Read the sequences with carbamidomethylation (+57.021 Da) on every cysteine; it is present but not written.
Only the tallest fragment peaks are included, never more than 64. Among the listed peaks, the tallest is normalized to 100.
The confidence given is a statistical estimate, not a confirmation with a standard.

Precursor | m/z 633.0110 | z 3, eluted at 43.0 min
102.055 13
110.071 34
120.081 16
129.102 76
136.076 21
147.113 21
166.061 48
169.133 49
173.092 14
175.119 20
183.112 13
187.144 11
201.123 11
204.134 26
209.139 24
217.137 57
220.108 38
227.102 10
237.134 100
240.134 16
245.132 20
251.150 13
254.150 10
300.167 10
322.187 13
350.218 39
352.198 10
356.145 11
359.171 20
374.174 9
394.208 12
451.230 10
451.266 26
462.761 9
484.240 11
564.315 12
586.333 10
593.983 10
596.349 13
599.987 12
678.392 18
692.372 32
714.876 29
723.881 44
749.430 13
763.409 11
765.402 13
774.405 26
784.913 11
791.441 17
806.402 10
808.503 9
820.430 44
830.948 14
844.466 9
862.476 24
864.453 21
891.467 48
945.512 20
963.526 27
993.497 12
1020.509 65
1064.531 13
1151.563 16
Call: VHLTPEEKTAVNALW(+3.99)GK
Confidence in the match: 90%
Mods: oxidation to kynurenine on W15 | Formula: C85H137N23O26 | Matched intensity: 47% | Bonds covered: 13 of 16 | Protein's organism: Homo sapiens
Fragment matches: b2 at 237.134, y1-18 at 129.102, y13(2+) at 723.881, b3 at 350.218, immonium H at 110.071, y6 at 692.372, y13-18(2+) at 714.876, y9 at 963.526, y14(2+) at 774.405, b4 at 451.266, y2 at 204.134, y8 at 862.476, a2 at 209.139, y1 at 147.113, y9-18 at 945.512, y7 at 791.441, y15(2+) at 830.948, y14-18(2+) at 765.402, immonium E at 102.055, y16(3+) at 599.987, y3 at 394.208, int PEEK at 484.240, int PEE at 356.145, b7 at 806.402, int HLT at 352.198, y4(2+) at 254.150

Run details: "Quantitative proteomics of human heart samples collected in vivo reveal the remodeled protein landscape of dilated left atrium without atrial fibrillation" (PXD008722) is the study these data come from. The biological material was derived from Homo sapiens. Sample details: material: right atrium biopsy; clinical group: mitral valve regurgitation; fraction: 1. Digestion of the proteins employed trypsin. Spectra were acquired by HCD fragmentation; the instrument was Q Exactive.